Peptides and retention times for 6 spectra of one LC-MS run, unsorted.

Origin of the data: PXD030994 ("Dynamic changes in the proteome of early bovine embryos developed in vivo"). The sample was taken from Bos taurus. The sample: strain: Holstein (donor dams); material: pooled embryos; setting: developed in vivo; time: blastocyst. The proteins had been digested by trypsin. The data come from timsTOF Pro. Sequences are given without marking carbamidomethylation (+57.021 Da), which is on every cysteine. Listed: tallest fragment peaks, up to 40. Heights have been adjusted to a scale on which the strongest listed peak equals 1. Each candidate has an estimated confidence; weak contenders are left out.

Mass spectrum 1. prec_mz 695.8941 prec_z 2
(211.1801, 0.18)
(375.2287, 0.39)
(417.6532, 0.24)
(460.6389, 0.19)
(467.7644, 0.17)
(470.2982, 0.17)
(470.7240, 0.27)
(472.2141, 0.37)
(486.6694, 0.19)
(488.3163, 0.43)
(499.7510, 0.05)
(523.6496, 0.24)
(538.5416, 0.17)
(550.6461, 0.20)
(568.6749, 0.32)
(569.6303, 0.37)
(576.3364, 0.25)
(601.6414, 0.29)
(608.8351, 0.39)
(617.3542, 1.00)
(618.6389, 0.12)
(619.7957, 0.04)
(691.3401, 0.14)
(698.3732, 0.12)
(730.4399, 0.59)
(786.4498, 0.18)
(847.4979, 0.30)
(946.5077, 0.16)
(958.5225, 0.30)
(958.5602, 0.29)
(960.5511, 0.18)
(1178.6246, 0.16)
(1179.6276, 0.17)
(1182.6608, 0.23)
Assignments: 617.35 y5, 730.44 y6, 488.32 y4, 375.23 y3, 958.56 y8, 470.30 y4-H2O, 1179.63 y10 isotope, 1178.62 y10
Potential peptides:
- VLGYDLLELSLR, probability 99%
Recorded at 89.3 min

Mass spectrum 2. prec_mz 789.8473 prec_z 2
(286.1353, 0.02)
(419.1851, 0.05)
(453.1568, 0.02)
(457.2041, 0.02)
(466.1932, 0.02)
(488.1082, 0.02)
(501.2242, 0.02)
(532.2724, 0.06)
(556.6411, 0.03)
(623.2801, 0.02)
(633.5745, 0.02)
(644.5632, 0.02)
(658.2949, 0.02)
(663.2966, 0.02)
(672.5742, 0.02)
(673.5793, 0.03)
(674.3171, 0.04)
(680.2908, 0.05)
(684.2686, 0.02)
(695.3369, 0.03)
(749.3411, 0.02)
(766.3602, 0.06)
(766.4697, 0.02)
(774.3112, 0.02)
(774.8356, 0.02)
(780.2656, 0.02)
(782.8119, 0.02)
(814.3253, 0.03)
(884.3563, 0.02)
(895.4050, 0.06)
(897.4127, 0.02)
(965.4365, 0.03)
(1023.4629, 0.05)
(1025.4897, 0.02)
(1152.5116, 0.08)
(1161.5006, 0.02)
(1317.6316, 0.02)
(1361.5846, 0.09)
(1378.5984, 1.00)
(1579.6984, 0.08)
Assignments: 1378.60 y11, 1361.58 y11-NH3, 1152.51 y9, 532.27 y4, 766.36 y6, 895.41 y7, 419.19 y3, 1023.46 y8, 695.34 y5, 884.36 b8, 749.34 y6-NH3, 684.27 b6
Potential peptides:
- AEPEEQEAYLRED, probability 99%
Recorded at 33.0 min

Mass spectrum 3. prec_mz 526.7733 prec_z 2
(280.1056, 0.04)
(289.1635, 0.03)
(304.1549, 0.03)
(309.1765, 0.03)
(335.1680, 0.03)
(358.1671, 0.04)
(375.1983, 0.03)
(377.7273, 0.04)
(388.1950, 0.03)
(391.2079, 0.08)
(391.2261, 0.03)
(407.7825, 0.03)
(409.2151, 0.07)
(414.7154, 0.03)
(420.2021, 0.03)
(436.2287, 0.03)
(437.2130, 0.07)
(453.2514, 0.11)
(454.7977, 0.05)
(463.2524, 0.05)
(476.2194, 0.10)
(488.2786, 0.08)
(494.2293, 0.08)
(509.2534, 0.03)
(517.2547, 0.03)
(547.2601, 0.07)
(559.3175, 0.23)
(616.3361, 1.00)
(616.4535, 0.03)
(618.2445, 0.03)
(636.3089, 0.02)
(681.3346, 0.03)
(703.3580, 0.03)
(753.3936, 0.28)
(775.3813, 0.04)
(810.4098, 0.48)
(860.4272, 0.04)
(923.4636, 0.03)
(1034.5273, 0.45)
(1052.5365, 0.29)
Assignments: 616.34 y6, 810.41 y8, 1052.54 prec, 753.39 y7, 559.32 y5, 453.25 y9-H2O 2+, 476.22 b5-H2O, 488.28 y4, 494.23 b5, 547.26 b6-H2O, 409.22 a4, 437.21 b4, 358.17 y3-NH3, 860.43 b9-H2O, 304.15 y2, 375.20 y3
Potential peptides:
- ELGHGALAER, probability 99%
Recorded at 9.8 min

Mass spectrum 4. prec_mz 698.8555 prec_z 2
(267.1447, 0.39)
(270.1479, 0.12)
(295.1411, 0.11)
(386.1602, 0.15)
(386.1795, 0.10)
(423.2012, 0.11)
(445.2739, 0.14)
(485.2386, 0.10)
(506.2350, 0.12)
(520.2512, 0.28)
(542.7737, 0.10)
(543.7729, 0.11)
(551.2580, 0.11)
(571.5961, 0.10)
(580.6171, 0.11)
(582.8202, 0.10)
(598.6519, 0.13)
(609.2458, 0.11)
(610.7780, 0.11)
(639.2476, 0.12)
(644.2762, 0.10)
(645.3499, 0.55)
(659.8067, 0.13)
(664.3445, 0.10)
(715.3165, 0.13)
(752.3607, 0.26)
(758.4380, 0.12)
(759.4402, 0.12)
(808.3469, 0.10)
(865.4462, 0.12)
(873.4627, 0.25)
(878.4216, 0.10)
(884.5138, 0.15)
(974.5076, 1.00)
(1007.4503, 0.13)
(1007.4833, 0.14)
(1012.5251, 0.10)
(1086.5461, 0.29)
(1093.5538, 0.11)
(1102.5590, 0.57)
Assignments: 974.51 y9, 1102.56 y10, 645.35 y6, 267.14 a2, 752.36 b6, 873.46 y8, 445.27 y4, 506.24 b4-H2O, 758.44 y7, 295.14 b2, 423.20 b3, 542.77 y10-H2O 2+
Potential peptides:
- FFQTDIAENALK, probability 99%
Recorded at 62.9 min

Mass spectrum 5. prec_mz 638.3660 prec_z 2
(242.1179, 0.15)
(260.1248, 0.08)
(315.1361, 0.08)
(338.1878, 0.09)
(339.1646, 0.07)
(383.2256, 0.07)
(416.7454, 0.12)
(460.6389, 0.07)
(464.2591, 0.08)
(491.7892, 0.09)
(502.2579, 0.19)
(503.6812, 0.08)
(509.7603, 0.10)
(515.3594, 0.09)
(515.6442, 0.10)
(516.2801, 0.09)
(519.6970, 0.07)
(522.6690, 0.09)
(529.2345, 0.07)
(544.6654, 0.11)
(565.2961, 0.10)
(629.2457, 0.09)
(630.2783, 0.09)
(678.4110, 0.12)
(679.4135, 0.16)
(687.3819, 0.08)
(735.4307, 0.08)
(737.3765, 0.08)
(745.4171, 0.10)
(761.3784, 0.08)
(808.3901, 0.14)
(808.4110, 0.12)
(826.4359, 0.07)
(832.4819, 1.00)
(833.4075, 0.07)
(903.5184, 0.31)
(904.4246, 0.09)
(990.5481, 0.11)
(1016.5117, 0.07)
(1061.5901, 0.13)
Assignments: 832.48 y8, 903.52 y9, 502.26 PGYLA internal, 1061.59 y11, 416.75 y8 2+, 678.41 y6, 990.55 y10, 735.43 y7, 761.38 b8
Potential peptides:
- LTASAPGYLAIAK, probability 99%
Recorded at 53.0 min

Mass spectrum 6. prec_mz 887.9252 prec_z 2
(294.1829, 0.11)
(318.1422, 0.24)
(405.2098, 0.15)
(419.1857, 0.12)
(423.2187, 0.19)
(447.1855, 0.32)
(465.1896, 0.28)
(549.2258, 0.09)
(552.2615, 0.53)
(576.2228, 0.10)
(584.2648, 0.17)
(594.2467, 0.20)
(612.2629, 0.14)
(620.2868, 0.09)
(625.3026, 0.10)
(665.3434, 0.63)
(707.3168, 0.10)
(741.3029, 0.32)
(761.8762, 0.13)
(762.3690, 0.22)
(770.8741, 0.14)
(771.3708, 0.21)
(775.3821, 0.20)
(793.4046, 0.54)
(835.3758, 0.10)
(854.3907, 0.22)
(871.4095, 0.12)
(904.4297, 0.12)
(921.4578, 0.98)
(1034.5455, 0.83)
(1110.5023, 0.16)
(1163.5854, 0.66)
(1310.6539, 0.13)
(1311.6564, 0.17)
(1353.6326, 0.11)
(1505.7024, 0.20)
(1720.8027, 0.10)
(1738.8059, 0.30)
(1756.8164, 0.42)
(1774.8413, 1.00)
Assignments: 1774.84 prec, 921.46 y7, 1034.55 y8, 1163.59 y9, 665.34 y5, 793.40 y6, 552.26 y4, 741.30 b6, 447.19 b4-H2O, 465.19 b4, 318.14 b3-H2O, 854.39 b7, 762.37 y12-NH3 2+, 771.37 y12 2+ isotope, 594.25 b5-H2O, 423.22 y3, 1311.66 y10 isotope, 584.26 a5, 1110.50 b9, 405.21 y3-H2O, 612.26 b5, 770.87 y12 2+, 761.88 y12-H2O 2+, 1310.65 y10, 904.43 y7-NH3, 294.18 y2
Potential peptides:
- FSTEFELQQLEEFK, probability 99%
Recorded at 81.8 min